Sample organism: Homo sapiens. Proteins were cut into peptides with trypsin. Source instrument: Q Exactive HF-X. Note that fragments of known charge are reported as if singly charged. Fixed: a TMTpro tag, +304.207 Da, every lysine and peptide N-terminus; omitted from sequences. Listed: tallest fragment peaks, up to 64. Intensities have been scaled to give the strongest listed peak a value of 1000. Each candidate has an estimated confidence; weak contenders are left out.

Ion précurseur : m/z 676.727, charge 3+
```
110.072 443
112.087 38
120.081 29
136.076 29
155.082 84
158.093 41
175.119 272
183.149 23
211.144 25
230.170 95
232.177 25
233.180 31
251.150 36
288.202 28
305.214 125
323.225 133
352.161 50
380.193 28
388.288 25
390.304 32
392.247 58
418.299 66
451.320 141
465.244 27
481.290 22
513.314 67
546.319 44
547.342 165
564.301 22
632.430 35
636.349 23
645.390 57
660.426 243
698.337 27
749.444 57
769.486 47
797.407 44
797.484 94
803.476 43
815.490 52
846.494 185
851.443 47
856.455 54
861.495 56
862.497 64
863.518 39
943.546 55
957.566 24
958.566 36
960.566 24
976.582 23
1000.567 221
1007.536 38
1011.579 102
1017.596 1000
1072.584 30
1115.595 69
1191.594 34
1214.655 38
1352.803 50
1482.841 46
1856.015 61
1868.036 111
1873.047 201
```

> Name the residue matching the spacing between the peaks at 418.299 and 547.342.
The observed gap, 129.043, agrees with the residue mass of glutamate (E), 129.043.

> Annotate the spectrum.
175.12 → y1
288.20 → y2
513.31 → y4
863.52 → y7
960.57 → y8
1017.60 → y9
418.30 → b1
547.34 → b2
660.43 → b3
797.48 → b4
1011.58 → b6
158.09 → y1-NH3
749.44 → y6-NH3
846.49 → y7-NH3
943.55 → y8-NH3
1000.57 → y9-NH3
1115.60 → y10-NH3
1214.66 → y11-NH3
390.30 → a1
632.43 → a3
769.49 → a4
155.08 → internal-GP
251.15 → internal-LH
352.16 → internal-HVD
380.19 → internal-ELH
465.24 → internal-LHVD
110.07 → imm H
112.09 → imm R-NH3
305.21 → tag ion

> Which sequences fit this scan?
LELHVDGPPPRPQLR
Conf.: 0.99

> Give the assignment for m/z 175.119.
You are looking at y1 at m/z 175.119, which corresponds to the last residue (R), charge 1+.

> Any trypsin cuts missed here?
Zero.

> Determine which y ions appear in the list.
y1, y2, y4, y7, y8 and y9.